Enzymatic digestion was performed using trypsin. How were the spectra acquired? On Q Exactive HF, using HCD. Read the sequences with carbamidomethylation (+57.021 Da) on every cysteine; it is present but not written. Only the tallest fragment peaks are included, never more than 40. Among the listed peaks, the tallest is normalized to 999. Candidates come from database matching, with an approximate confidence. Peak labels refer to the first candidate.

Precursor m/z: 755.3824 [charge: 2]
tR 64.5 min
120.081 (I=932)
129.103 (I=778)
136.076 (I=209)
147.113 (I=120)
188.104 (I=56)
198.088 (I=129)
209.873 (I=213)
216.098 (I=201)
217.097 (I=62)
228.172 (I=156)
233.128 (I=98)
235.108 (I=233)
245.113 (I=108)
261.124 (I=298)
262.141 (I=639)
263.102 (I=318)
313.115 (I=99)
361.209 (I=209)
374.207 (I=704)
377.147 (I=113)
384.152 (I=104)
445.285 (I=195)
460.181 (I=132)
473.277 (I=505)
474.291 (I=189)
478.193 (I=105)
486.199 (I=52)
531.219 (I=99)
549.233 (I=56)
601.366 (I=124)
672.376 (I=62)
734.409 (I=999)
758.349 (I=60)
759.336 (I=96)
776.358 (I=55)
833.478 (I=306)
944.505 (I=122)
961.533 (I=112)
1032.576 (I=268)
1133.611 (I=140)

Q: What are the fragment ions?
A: 262.141 -> y2+; 361.209 -> y3+; 474.291 -> y4+; 734.409 -> y6+; 833.478 -> y7+; 961.533 -> y8+; 1032.576 -> y9+; 1133.611 -> y10+; 263.102 -> b2+; 377.147 -> b3+; 478.193 -> b4+; 549.233 -> b5+; 776.358 -> b7+; 245.113 -> y2-NH3+; 944.505 -> y8-NH3+; 460.181 -> b4-H2O+; 531.219 -> b5-H2O+; 758.349 -> b7-H2O+; 759.336 -> b7-NH3+; 235.108 -> a2+; 188.104 -> int. NT-CO; 198.088 -> int. NT-H2O; 216.098 -> int. NT; 228.172 -> int. VK; 233.128 -> int. PY-CO; 261.124 -> int. PY; 374.207 -> int. PYL; 473.277 -> int. VPYL; 120.081 -> Imm-F; 136.076 -> Imm-Y

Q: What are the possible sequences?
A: FDNTAQVPYLVKD, 99%

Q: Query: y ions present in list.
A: y2, y3, y4, y6, y7, y8, y9 and y10.

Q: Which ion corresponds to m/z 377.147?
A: It is b3+ at m/z 377.147: the first 3 residues (FDN), charge 1+.

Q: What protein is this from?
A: Peroxiredoxin (cotE, Q18BV5), residues 634 to 646.